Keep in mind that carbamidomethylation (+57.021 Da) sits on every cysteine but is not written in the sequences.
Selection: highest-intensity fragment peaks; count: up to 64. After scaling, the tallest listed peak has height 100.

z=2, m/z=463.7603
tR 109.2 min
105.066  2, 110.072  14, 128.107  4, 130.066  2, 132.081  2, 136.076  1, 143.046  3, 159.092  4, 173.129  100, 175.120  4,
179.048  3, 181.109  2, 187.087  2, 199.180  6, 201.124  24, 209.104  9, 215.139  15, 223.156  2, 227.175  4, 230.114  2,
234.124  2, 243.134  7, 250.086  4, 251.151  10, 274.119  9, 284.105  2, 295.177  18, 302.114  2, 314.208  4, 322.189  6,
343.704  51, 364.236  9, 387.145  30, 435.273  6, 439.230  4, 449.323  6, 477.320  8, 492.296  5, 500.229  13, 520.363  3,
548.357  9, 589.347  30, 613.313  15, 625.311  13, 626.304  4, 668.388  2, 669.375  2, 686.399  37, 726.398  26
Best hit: SIILLHAC
Confidence in the match: very strong
Close rivals: nothing close
Elemental formula: C41H71N11O11S
Calculated monoisotopic mass: 925.5055 Da
Precursor error: +0.6 ppm
Bond coverage: 6 of 7
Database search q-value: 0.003
Measured neutral mass: 925.506 Da
Cleavage: one end was not made by the enzyme
Assigned peaks: imm. H 110.07 | a2 173.13 | y1 179.05 | int(HA-CO) 181.11 | int(II-CO) 199.18 | b2 201.12 | int(HA) 209.10 | int(LH-CO) 223.16 | int(II) 227.18 | y2 250.09 | int(LH) 251.15 | b3 314.21 | int(LHA) 322.19 | int(LLH) 364.24 | y3 387.15 | int(LLHA) 435.27 | int(ILLH) 477.32 | y4 500.23 | y5 613.31 | y6 726.40

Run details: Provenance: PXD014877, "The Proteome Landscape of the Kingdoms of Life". The sample: organism: Gallus gallus; fraction: high-pH fraction 7. Enzyme used for proteolysis: trypsin. Instrument and fragmentation method: Q Exactive, HCD.